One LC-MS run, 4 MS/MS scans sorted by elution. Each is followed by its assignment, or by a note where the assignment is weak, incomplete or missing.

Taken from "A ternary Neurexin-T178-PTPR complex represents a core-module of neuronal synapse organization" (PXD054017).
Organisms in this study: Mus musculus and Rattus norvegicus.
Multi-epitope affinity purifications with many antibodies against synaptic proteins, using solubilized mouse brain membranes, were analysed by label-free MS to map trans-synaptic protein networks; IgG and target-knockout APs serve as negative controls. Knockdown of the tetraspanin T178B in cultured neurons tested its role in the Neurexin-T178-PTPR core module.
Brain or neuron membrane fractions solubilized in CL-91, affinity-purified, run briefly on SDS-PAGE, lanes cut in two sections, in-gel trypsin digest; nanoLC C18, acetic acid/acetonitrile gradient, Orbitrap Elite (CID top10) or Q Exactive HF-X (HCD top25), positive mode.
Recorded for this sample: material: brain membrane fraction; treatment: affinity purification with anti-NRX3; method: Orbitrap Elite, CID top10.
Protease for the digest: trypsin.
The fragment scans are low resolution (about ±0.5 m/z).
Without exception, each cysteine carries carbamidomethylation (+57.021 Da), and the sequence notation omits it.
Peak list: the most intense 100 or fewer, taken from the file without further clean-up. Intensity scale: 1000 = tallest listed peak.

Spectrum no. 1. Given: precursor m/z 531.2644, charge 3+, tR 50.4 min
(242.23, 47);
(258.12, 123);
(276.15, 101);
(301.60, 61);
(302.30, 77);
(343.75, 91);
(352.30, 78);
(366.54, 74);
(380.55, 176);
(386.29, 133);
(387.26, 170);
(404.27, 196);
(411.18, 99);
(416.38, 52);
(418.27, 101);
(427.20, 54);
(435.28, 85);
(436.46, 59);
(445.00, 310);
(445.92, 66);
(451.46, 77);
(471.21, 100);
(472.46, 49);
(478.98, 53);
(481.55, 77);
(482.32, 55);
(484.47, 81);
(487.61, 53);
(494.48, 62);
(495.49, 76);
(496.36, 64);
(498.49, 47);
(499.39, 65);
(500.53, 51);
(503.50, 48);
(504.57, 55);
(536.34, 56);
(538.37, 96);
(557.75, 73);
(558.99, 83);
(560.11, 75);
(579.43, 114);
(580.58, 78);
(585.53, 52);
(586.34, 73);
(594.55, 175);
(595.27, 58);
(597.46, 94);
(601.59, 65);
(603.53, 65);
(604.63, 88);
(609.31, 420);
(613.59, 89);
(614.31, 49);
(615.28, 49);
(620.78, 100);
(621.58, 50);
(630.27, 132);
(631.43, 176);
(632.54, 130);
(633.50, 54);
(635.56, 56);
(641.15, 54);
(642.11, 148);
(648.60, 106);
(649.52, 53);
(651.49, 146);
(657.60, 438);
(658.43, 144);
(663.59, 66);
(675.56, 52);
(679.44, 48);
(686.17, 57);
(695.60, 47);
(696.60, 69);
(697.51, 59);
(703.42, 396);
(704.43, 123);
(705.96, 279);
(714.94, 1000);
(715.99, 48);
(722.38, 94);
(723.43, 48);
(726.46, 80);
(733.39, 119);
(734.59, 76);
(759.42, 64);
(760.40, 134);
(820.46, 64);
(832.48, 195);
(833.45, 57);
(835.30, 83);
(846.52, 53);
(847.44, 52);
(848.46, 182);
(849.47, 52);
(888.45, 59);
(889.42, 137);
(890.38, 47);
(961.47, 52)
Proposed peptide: YN(deam)RPVEEWLQEK (98%)
Modifications: deamidation on N2
Explained peaks:
| m/z | ion |
|---|---|
| 276.15 | y2 |
| 404.27 | y3 |
| 703.42 | y5 |
| 832.48 | y6 |
| 961.47 | y7 |
| 579.43 | y9++ |
| 657.60 | y10++ |
| 714.94 | y11++ |
| 435.28 | b3 |
| 631.43 | b5 |
| 760.40 | b6 |
| 889.42 | b7 |
| 445.00 | b7++ |
| 538.37 | b8++ |
| 386.29 | y3-H2O |
| 387.26 | y3-NH3 |
| 614.31 | b5-NH3 |
| 704.43 | y5 isotope |
| 833.45 | y6 isotope |
| 890.38 | b7 isotope |

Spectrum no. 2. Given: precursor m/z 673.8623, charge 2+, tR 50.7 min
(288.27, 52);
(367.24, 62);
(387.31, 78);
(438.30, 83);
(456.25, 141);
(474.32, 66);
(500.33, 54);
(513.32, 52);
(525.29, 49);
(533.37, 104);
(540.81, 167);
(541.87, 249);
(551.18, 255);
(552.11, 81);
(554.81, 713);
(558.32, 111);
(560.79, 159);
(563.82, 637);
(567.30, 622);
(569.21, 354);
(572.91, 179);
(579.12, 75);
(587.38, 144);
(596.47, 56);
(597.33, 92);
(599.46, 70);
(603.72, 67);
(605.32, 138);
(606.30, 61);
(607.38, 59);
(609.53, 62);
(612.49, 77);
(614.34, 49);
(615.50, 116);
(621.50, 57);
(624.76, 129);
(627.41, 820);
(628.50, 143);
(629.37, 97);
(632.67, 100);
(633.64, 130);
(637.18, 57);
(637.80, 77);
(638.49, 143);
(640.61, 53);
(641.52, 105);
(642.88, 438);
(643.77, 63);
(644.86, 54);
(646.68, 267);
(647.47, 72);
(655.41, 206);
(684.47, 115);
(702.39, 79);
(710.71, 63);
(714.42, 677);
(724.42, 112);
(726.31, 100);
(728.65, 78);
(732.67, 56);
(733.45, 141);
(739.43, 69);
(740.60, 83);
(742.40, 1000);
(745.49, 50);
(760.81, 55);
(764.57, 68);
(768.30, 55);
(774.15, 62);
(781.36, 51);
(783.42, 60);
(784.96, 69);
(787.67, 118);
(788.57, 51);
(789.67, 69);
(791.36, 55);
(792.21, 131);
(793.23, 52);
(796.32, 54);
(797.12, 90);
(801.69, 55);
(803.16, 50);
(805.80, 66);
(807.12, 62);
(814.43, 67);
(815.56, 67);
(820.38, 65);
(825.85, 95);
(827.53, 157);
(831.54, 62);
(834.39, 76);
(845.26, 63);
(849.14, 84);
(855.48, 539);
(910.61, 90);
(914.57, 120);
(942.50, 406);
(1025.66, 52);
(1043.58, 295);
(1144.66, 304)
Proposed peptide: unknown

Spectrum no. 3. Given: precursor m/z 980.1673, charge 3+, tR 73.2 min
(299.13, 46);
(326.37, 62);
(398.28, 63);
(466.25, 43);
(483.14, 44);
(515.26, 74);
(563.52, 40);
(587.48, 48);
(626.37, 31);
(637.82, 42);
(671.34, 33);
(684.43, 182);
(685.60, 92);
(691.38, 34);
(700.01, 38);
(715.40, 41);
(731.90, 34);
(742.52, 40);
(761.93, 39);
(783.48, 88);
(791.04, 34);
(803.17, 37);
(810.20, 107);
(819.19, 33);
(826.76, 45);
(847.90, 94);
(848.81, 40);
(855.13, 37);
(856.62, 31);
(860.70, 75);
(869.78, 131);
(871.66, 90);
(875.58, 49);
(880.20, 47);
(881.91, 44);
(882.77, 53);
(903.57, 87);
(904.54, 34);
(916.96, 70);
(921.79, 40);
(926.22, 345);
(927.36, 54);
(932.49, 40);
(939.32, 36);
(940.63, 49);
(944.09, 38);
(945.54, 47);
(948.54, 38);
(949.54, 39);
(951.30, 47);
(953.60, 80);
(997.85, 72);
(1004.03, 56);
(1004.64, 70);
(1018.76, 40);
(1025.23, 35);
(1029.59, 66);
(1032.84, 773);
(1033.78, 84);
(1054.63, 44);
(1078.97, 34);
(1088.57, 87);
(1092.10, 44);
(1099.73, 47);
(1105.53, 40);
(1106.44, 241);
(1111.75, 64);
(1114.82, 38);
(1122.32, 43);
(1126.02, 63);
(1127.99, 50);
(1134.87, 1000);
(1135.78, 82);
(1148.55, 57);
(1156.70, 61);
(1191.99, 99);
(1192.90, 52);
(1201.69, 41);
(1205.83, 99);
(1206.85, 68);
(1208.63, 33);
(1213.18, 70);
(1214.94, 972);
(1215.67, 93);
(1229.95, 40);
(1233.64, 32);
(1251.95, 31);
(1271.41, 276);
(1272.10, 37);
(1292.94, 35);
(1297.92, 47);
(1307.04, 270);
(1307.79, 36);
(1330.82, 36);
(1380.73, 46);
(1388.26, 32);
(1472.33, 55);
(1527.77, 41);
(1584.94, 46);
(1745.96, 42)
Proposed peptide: no peptide assigned

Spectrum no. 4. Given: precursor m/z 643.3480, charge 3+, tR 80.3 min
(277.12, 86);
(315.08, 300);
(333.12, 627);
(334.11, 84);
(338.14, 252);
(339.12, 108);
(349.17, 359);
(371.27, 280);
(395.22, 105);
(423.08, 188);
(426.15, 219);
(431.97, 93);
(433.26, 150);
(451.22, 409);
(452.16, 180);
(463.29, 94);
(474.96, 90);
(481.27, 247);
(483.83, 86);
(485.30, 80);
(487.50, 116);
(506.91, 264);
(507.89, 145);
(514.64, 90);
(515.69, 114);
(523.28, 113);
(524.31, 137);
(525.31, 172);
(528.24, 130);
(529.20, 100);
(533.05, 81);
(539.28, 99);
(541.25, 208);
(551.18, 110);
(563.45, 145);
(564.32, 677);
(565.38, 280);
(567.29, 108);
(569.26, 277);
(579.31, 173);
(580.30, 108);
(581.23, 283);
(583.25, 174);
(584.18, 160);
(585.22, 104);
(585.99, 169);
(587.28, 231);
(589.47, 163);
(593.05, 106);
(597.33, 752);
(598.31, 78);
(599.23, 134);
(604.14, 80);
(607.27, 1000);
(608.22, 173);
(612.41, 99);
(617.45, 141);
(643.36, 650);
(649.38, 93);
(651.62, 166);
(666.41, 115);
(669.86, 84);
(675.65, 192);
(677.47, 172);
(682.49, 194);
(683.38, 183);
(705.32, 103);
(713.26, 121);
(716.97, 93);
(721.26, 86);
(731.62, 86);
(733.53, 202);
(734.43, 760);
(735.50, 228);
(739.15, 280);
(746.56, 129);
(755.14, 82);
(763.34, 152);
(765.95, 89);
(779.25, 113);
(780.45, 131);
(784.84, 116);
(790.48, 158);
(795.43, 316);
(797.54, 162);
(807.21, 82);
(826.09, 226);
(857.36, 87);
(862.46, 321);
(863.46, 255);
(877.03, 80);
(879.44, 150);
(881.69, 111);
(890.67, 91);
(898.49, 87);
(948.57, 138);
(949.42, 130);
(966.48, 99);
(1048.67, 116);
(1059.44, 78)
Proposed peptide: GLYQGFNVSVQGIIIYR with an M+1 precursor (65%); alternatively GLYQGFNVSVQ(deam)GIIIYR (25%)
Explained peaks (first sequence):
| m/z | ion |
|---|---|
| 338.14 | y2 |
| 451.22 | y3 |
| 564.32 | y4 |
| 677.47 | y5 |
| 734.43 | y6 |
| 862.46 | y7 |
| 481.27 | y8++ |
| 1048.67 | y9 |
| 733.53 | y13++ |
| 797.54 | y14++ |
| 879.44 | b8 |
| 966.48 | b9 |
| 483.83 | b9++ |
| 597.33 | b11++ |
| 682.49 | b13++ |
| 795.43 | b15++ |
| 877.03 | b16++ |
| 433.26 | y3-H2O |
| 763.34 | b7-NH3 |
| 565.38 | y4 isotope |
| 735.50 | y6 isotope |